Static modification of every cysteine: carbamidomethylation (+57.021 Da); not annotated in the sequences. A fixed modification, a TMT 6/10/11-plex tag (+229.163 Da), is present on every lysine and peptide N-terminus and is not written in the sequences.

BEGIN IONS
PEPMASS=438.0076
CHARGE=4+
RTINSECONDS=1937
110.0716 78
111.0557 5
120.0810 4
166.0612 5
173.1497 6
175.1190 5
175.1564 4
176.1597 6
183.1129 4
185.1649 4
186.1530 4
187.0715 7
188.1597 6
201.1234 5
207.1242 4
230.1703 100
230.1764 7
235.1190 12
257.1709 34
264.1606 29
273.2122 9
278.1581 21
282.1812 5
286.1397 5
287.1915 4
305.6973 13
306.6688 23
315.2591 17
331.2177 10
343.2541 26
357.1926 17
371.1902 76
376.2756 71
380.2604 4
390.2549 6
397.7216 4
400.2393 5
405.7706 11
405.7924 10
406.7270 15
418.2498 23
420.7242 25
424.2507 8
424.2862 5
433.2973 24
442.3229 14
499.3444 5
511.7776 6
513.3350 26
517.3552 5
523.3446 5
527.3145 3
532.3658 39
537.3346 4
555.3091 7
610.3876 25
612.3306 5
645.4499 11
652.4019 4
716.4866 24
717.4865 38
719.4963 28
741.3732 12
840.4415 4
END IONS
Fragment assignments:
y1 +K: 376.2756
y2 +H: 513.3350
y2(2+): 257.1709
y3 +P: 610.3876
y3(2+): 305.6973
b1 +T: 331.2177
b2 +S: 418.2498
b3 +H: 555.3091
b3(2+): 278.1581
b4 +G: 612.3306
b4(2+): 306.6688
b5 +E: 741.3732
b5(2+): 371.1902
b6 +V: 840.4415
b6(2+): 420.7242
b2-H2O: 400.2393
b8-H2O(2+): 511.7776
a2: 390.2549
a3: 527.3145
internal IS-H2O: 183.1129
internal GE: 187.0715
internal IS: 201.1234
internal PH-CO: 207.1242
internal PH: 235.1190
internal GEV: 286.1397
Imm-H: 110.0716
whole tag: 230.1703
Proposed peptide: TSHGEVISVPHK
Certainty: 99%
Modified residues: only the fixed ones | Formula: C72[13C]8H131N19[15N]2O22 | Calculated mass: 1747.9987 Da | Precursor mass error: +1.5 ppm | Explained intensity: 59% | Backbone bonds with an ion: 9 of 11 | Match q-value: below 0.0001 | Protein's organism: Homo sapiens | Measured neutral mass: 1748.001 Da

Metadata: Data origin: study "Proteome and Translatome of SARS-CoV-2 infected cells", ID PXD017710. Sample source (organism): Homo sapiens. Protein digestion was performed with trypsin. Acquired on Q Exactive HF with HCD.